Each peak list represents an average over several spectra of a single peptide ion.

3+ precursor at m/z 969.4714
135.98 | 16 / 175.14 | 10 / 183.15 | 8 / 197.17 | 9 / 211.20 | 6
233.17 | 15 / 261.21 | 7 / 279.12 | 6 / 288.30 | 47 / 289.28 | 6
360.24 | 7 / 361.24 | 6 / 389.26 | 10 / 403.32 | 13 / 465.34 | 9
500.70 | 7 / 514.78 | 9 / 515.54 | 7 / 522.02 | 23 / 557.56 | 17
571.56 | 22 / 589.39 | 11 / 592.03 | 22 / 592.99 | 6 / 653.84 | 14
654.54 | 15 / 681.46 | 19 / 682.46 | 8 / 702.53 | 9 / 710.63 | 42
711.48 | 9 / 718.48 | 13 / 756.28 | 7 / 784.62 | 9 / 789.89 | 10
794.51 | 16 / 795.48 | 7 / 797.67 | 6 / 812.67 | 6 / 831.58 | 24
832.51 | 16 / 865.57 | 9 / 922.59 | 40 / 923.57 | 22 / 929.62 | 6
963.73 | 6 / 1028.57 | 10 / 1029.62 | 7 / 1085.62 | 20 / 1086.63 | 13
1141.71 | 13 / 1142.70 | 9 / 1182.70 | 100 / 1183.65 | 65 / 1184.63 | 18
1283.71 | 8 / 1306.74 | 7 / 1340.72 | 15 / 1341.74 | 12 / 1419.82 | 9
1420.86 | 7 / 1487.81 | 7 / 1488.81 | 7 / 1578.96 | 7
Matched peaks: 175.14: y1, 288.30: y2, 403.32: y3, 681.46: y5, 794.51: y6, 865.57: y7, 922.59: y8, 1085.62: y9, 1182.70: y10, 592.03: y10^2+, 1283.71: y11, 1340.72: y12, 1487.81: y13, 211.20: b2, 702.53: b7, 831.58: b8, 522.02: b10^2+, 1141.71: b11, 571.56: b11^2+, 1419.82: b13, 710.63: b13^2+, 812.67: b15^2+, 963.73: precursor-H2O^3+, 682.46: y5 isotope, 795.48: y6 isotope, 832.51: b8 isotope, 923.57: y8 isotope, 1086.63: y9 isotope, 1142.70: b11 isotope, 1183.65: y10 isotope, 1341.74: y12 isotope, 1420.86: b13 isotope, 1488.81: y13 isotope
Top hit: LPGPSLHEPNVYDFGTPYGAIYDDLR
Certainty: secure
Chemical formula: C134H192N32O41 | Calculated monoisotopic mass: 2905.3923 Da | Bond coverage: 17 of 25 | Residues whose order the peaks leave open: L1-P2, G3-H7, P9-N10, Y12-D13, Y22-D23

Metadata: This one is from Zea mays. Ion dissociation was performed by HCD. Fragment masses are of low resolution, good to about 0.5 m/z.